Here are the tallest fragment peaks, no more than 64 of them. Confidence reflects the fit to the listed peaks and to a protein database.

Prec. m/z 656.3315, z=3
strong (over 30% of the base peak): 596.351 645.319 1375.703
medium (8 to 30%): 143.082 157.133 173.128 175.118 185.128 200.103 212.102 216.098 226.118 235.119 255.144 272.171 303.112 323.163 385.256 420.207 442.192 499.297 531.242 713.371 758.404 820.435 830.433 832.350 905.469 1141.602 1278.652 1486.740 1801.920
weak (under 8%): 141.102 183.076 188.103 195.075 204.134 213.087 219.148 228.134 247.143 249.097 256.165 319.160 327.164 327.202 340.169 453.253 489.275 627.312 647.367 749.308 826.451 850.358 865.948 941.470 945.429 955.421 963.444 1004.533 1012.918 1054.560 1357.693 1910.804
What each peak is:
- 204.134: y1 +K[Carbamidomethyl]
- 319.160: y2 +D
- 420.207: y3 +T
- 645.319: y5 +PQ
- 323.163: y5²⁺
- 758.404: y6 +L
- 905.469: y7 +F
- 1004.533: y8 +V
- 200.103: b2 +AQ
- 749.308: b7
- 850.358: b8 +T
- 963.444: b9 +I
- 531.242: y4-NH3
- 627.312: y5-H2O
- 183.076: b2-NH3
- 832.350: b8-H2O
- 945.429: b9-H2O
- 327.164: internal PQT
- 442.192: internal PQTD
Likeliest peptide: AQGFTEDTIVFLPQTDK[Carbamidomethyl] (prob. 0.65) / AQGFTEDTIVFLPQTD[Carbamidomethyl]K (prob. 0.10)
The doubt is over which residue is modified.
Neutral mass: 1965.973 Da

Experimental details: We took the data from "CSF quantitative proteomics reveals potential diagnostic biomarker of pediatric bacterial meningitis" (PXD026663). Sample organism: Homo sapiens. The sample: material: cerebrospinal fluid. The protease used was trypsin. Instrument | Q Exactive. Note that fragments of known charge are reported as if singly charged.